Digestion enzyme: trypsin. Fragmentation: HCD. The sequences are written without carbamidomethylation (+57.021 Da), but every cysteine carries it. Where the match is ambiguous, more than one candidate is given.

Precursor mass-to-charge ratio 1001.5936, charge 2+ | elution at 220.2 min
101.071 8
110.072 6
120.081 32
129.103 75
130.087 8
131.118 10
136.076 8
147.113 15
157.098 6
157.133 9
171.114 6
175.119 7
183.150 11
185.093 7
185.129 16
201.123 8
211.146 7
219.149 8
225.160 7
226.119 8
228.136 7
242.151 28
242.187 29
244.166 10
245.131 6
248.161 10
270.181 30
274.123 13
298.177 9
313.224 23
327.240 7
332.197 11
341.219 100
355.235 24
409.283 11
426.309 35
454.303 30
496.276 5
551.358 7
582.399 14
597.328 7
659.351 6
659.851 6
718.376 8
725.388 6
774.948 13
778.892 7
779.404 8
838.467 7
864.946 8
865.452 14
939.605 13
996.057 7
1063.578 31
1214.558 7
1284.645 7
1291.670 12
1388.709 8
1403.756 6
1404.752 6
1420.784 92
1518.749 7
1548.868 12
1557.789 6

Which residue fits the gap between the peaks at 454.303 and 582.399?
Spacing 128.096 -> lysine (K), residue mass 128.095.

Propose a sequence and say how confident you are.
1. VGIALKPFLPQLQTTFTK, probability 99%

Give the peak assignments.
101.07	Q immonium
120.08	F immonium
129.10	a2
130.09	y1-NH3
147.11	y1
157.10	b2
157.13	int IA-CO
171.11	int GI
183.15	int LP-CO
185.13	int IA
211.15	int LP
226.12	int PQ
242.15	int QL
242.19	a3
245.13	int PF
248.16	y2
270.18	b3
313.22	a4
341.22	b4
355.24	int GIAL
426.31	a5
454.30	b5
496.28	y4
582.40	b6
597.33	y5
725.39	y6
774.95	y13 2+
838.47	y7
939.61	b9
1063.58	y9
1403.76	y12-NH3
1404.75	y12-NH3 isotope
1420.78	y12
1548.87	y13

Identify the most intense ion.
m/z 341.219 is b4: the first 4 residues (VGIA), charge 1+.